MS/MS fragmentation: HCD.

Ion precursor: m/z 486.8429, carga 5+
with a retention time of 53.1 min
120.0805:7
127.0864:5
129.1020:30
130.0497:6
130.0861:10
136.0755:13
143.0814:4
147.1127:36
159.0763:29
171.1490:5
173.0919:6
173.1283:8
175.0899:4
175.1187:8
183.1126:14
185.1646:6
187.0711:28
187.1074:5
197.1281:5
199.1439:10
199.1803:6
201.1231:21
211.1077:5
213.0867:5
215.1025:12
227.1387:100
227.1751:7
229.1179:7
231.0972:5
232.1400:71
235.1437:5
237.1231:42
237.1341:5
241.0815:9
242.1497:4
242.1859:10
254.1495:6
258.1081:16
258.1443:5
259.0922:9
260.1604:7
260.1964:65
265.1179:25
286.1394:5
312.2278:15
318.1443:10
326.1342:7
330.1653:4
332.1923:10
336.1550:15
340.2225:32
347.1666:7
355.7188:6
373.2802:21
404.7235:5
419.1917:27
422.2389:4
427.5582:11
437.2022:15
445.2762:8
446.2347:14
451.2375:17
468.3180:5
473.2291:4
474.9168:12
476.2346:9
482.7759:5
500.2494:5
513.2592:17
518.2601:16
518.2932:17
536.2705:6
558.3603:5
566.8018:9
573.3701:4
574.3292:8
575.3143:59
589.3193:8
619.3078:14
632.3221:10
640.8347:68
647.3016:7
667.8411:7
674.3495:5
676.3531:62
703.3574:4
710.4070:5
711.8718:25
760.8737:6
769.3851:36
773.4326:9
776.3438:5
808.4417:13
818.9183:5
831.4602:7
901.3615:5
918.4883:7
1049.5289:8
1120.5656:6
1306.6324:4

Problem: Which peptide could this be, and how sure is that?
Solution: TYATVEEVDAAMNARPHKVDGR
ID confidence: very high, 99%

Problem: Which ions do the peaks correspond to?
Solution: 136.0755 (imm. Y), 143.0814 (AA internal), 159.0763 (DA-CO internal), 173.0919 (AT internal), 173.1283 (TV-CO internal), 175.1187 (y(1)), 183.1126 (TV-H2O internal), 187.0711 (DA internal), 187.1074 (VD-CO internal), 201.1231 (TV internal), 211.1077 (VE-H2O internal), 215.1025 (VD internal), 229.1179 (VE internal), 231.0972 (EE-CO internal), 232.1400 (y(2)), 237.1231 (a(2)), 241.0815 (EE-H2O internal), 258.1081 (DAA internal), 259.0922 (EE internal), 265.1179 (b(2)), 286.1394 (VDA internal), 318.1443 (b(3)-H2O), 330.1653 (TVE internal), 336.1550 (b(3)), 347.1666 (y(3)), 404.7235 (y(7)(2+)), 419.1917 (b(4)-H2O), 427.5582 (y(11)(3+)), 437.2022 (b(4)), 446.2347 (y(4)), 451.2375 (y(12)(3+)), 473.2291 (MNAR internal), 474.9168 (y(13)(3+)), 482.7759 (y(8)(2+)), 513.2592 (y(14)(3+)), 518.2601 (b(5)-H2O), 518.2932 (y(9)(2+)), 536.2705 (b(5)), 566.8018 (y(10)-NH3(2+)), 574.3292 (y(5)), 575.3143 (y(10)(2+)), 640.8347 (y(11)(2+)), 647.3016 (b(6)-H2O), 667.8411 (y(12)-NH3(2+)), 676.3531 (y(12)(2+)), 703.3574 (y(13)-NH3(2+)), 711.8718 (y(13)(2+)), 760.8737 (y(14)-NH3(2+)), 769.3851 (y(14)(2+)), 776.3438 (b(7)-H2O), 808.4417 (y(7)), 818.9183 (y(15)(2+))

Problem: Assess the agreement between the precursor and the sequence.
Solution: The m/z calculates to 486.8424, so the error is +1.0 ppm.

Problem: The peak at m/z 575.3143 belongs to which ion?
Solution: The peak at m/z 575.3143 is assigned to y(10)(2+), which represents the last 10 residues (NARPHKVDGR), charge 2+.

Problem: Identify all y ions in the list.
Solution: y1, y2, y3, y4, y5, y7, y8, y9, y10, y11, y12, y13, y14 and y15.

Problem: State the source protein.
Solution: Heterogeneous nuclear ribonucleoprotein A1 (HNRNPA1, P09651), residues 61 to 82; number of other genes with the same peptide: 1.